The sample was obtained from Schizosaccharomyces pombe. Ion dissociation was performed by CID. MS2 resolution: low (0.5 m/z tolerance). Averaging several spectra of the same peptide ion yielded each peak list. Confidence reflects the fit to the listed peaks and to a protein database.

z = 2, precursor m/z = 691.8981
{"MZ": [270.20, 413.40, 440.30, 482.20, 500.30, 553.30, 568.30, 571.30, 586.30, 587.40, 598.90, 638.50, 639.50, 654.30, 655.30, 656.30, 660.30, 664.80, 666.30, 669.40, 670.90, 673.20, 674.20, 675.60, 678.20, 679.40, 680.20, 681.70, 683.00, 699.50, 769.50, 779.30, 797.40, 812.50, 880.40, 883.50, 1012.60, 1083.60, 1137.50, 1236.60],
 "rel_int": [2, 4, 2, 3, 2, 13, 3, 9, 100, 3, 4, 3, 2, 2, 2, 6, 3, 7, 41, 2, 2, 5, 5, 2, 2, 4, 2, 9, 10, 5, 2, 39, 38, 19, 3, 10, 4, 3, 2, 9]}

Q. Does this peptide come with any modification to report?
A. None.

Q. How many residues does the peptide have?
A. Residues: 14.

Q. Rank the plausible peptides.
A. SVIAEAIIPGDAVK
Chance of being right: 0.99

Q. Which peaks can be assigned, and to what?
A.
mz,ion
586.30,y6
699.50,y7
812.50,y8
883.50,y9
1012.60,y10
1083.60,y11
598.90,y12^2+
500.30,b5
571.30,b6
797.40,b8
1137.50,b12
1236.60,b13
568.30,y6-H2O
482.20,b5-H2O
553.30,b6-H2O
666.30,b7-H2O
656.30,a7
769.50,a8
683.00,p-H2O^2+
587.40,y6 M+1

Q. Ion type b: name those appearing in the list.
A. b5, b6, b8, b12 and b13.